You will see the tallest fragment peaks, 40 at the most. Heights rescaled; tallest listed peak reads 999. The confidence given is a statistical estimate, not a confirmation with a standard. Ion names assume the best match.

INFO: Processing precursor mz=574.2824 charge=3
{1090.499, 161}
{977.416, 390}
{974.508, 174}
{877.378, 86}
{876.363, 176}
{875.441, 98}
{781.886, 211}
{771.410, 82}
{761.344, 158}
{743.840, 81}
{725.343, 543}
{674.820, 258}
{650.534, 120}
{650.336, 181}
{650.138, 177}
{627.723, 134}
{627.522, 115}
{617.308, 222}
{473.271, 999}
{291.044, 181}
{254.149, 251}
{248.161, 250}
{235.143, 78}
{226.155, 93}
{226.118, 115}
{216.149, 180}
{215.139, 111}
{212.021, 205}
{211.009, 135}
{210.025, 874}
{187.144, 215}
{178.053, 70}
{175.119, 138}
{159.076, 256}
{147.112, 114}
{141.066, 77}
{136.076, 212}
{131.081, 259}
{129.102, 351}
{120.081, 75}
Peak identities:
mz,ion
129.102,y(1)-H2O
131.081,a(2)
141.066,b(2)-H2O
147.112,y(1)
159.076,b(2)
187.144,TL-CO internal
215.139,TL internal
226.118,PQ internal
248.161,y(2)
254.149,b(3)-H2O
473.271,y(4)
617.308,y(10)++
674.820,y(11)++
725.343,y(12)++
781.886,y(13)++
875.441,y(7)
974.508,y(8)
Top candidate: GTLTDC(cam)VVMRDPQTK (very high, 99%)
Mods: carbamidomethylation on C6 | Chemical formula: C70H121N21O25S2 | Calculated monoisotopic mass: 1719.8284 Da | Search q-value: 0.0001 | Protein: Heterogeneous nuclear ribonucleoprotein A3 (HNRNPA3, P51991) | Organism: Homo sapiens | Specificity: one end was not made by the enzyme | Order not shown by the fragments: G1-T2, C6-V7, M9-D11, P12-Q13

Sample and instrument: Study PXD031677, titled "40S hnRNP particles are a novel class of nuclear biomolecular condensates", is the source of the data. Sample: Homo sapiens. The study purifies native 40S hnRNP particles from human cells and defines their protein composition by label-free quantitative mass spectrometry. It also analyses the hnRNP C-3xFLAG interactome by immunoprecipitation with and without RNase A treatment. Protein digestion was performed with trypsin.